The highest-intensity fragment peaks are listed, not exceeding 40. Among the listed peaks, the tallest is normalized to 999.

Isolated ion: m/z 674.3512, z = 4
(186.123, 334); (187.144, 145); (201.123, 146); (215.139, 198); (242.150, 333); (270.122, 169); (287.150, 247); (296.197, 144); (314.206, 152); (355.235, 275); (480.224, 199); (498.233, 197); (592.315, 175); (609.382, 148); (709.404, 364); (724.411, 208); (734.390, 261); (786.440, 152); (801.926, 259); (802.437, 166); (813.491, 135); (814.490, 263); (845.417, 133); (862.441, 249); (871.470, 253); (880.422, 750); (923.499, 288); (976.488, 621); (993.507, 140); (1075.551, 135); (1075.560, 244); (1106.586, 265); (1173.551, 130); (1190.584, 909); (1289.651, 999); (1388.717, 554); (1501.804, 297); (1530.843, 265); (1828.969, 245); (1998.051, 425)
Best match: NVNVQNFHISWKDGLAFN[Deamidated]ALIHR, probability 60%
Neutral mass: 2693.376 Da
Fragment assignments: [(609.382, "y(5)"), (724.411, "y(6)"), (871.470, "y(7)"), (734.390, "b(12)²⁺"), (186.123, "a(2)")]

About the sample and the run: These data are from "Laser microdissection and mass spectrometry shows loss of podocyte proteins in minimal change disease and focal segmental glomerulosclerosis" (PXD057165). Biological source: Homo sapiens. Observational proteomic study comparing podocyte proteins in laser-microdissected glomeruli from kidney biopsies of adults with minimal change disease and primary focal segmental glomerulosclerosis against membranous nephropathy (proteinuric control) and time-zero kidney transplant biopsies (nonproteinuric control). Each case was processed and analysed separately by label-free LC-MS/MS. Protease: trypsin. MS used: Q Exactive.